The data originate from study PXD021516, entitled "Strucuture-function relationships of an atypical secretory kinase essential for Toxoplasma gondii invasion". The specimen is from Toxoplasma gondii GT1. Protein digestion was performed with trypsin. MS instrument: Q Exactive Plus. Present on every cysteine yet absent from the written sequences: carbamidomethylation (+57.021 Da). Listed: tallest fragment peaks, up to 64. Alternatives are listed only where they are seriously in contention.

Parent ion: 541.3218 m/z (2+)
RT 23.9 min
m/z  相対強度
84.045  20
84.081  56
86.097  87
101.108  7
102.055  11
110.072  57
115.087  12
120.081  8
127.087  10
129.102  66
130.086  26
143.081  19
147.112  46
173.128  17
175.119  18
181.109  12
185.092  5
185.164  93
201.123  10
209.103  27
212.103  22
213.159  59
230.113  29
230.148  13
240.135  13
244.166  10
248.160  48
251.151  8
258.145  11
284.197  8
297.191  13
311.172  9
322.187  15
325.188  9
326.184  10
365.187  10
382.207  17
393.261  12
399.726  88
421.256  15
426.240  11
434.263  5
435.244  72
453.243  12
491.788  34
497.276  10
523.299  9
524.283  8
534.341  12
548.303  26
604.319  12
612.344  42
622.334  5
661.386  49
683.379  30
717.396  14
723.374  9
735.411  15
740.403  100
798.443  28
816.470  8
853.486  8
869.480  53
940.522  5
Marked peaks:
147.112 → y_1
248.160 → y_2
434.263 → y_4
548.303 → y_5
661.386 → y_6
798.443 → y_7
399.726 → y_7++
869.480 → y_8
435.244 → y_8++
491.788 → y_9++
213.159 → b_2
284.197 → b_3
421.256 → b_4
534.341 → b_5
735.411 → b_7
129.102 → y_1-H2O
130.086 → y_1-NH3
230.148 → y_2-H2O
322.187 → y_6-H2O++
426.240 → y_8-H2O++
717.396 → b_7-H2O
816.470 → b_8-H2O
185.164 → a_2
393.261 → a_4
173.128 → internal VT-CO
181.109 → internal AH-CO
201.123 → internal VT
209.103 → internal AH
251.151 → internal HL
84.081 → immonium K-NH3
86.097 → immonium L/I
101.108 → immonium K
110.072 → immonium H
Top hit: VLAHLNSVTK
Conf.: very strong, 99%
Runners-up: none close
Mods: none
Calculated monoisotopic mass: 1080.6291 Da
Mass error: -0.1 ppm
Explained intensity: 68%
Cleavages seen: 9 of 9
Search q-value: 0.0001
Species: Toxoplasma gondii
Measured neutral mass: 1080.629 Da
Order not fixed by the main ion series: none